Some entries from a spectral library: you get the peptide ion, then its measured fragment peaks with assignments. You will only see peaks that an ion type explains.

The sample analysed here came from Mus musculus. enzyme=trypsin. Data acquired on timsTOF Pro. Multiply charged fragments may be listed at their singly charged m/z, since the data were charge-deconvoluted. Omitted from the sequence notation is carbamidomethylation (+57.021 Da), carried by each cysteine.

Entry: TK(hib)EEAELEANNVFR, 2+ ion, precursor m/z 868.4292
316.187 2 [b2]
322.187 2 [y2]
445.228 3 [b3]
535.297 2 [y4]
556.264 1 [b4-H2O]
574.271 4 [b4]
645.310 4 [b5]
649.338 1 [y5]
720.375 7 [y6]
774.347 2 [b6]
817.916 1 [y13++]
849.421 2 [y7]
859.911 3 [p-NH3++]
962.495 4 [y8]
1016.476 2 [b8]
1069.500 2 [b9-H2O]
1091.542 3 [y9]
1162.573 3 [y10]
1414.667 3 [b12]
1420.665 1 [y12]
1735.845 100 [p]
Probability: 90%

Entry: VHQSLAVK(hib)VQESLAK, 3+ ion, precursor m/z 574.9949
385.243 4 [internal AVK(hib)]
387.721 6 [y7++]
418.261 5 [y4]
568.992 6 [p-H2O+++]
588.841 9 [b10++]
636.346 18 [b6]
658.345 4 [y6-NH3]
675.367 37 [y6]
696.875 8 [b12++]
717.395 4 [b7-H2O]
735.414 35 [b7]
774.437 100 [y7]
949.548 56 [b8]
970.554 6 [y8-H2O]
988.570 28 [y8]
1048.607 10 [b9]
1576.873 12 [b14]
1722.977 62 [p]
Probability: 90%